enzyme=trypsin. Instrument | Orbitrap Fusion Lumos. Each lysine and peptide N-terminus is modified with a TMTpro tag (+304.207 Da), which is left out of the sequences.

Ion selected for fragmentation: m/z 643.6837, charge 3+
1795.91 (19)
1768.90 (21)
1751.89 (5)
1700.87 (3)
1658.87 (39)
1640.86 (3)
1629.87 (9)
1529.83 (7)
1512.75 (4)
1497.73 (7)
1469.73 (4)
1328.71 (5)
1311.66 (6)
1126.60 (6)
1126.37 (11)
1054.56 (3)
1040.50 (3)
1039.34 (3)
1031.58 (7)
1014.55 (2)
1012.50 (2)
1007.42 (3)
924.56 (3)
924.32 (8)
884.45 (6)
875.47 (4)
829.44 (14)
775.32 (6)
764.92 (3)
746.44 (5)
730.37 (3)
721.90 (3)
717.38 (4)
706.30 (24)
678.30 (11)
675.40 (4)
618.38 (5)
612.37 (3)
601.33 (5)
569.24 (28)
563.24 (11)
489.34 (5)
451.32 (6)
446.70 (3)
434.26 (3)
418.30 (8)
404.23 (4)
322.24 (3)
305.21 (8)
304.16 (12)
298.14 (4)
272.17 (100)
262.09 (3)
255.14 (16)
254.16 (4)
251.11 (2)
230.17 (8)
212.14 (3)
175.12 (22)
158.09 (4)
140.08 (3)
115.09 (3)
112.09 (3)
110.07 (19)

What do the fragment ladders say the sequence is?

Precursor at m/z 643.6837 and 3+, hence neutral mass 1928.029 Da.

y ions in order from the C-terminus, measured from water plus a proton (19.018):
y1 175.12: +156.10 = R
y2 272.17: +97.05 = P
y? 601.33: +329.16 = a gap of unknown composition
y? 730.37: +129.04 = E
y? 1054.56: +324.19 = a gap of unknown composition
y? 1311.66: +257.10 = maybe A + W, or E + Q; order not shown
How far from the last y ion to MH+? 617.38 = a gap of unknown composition

b ions in order from the N-terminus, measured from a proton (1.007):
b1 418.30: +417.29 = L/I with the terminal +304.21
b2 489.34: +71.04 = A
b3 618.38: +129.04 = E
b4 675.40: +57.02 = G
b5 746.44: +71.04 = A
b6 875.47: +129.03 = E
b7 1031.58: +156.11 = R
b? 1328.71: +297.13 = a gap of unknown composition

From b 1031.58, y 730.37 and the neutral mass: 168.09 = maybe A + P; order not shown

Reading, N- to C-terminus: LAEGAER[168.09 Da]E[329.16 Da]PR (unresolved stretches are given as masses). Each L may be isoleucine.

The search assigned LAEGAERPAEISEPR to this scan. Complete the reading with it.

- PA: calculated 168.090, observed 168.09
- ISE: calculated 329.159, observed 329.16
Calculated mass 1928.029 Da; observed 1928.029 Da.

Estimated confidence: 99%
Ion assignments:
112.09: imm(R-NH3)
158.09: y1-NH3
175.12: y1
254.16: y2-H2O
255.14: y2-NH3
272.17: y2
298.14: int PAE
305.21: cleaved tag
418.30: b1
489.34: b2
601.33: y5
618.38: b3
675.40: b4
730.37: y6
746.44: b5
764.92: b12++
829.44: b13++
875.47: b6
1014.55: b7-NH3
1031.58: b7
1054.56: y9
1311.66: y12
1328.71: b10
1640.86: b13-NH3